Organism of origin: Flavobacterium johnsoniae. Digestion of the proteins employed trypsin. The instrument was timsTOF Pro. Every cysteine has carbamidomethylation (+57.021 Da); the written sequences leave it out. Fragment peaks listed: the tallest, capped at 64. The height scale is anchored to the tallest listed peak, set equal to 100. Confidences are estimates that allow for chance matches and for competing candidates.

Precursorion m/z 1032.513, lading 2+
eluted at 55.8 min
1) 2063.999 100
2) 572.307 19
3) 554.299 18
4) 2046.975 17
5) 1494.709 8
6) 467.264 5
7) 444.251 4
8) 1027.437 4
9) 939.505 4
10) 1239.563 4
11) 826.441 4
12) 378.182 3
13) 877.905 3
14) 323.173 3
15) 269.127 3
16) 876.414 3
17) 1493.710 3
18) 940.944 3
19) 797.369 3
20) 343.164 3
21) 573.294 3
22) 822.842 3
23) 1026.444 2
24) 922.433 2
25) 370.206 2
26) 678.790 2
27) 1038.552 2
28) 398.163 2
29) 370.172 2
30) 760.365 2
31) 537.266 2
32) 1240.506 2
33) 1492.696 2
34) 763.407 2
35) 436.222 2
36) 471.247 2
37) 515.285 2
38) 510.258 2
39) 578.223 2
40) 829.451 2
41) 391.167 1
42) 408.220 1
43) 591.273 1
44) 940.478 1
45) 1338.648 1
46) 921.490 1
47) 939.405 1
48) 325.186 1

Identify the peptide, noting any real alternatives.
ALQGTTPGVNVSFNSGNMNR (prob. 90%)

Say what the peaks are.
b4 = 370.21, int(PGVNV) = 467.26, b5 = 471.25, b6-H2O = 554.30, b6 = 572.31, y5 = 591.27, y15(2+) = 797.37, y17(2+) = 876.41, b10-H2O = 921.49, y8 = 939.41, b10 = 939.51, y9 = 1026.44, b11 = 1038.55, y11 = 1239.56, y12 = 1338.65, y14 = 1492.70, y14 M+1 = 1493.71, parent = 2064.00

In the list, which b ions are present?
b4, b5, b6, b10 and b11.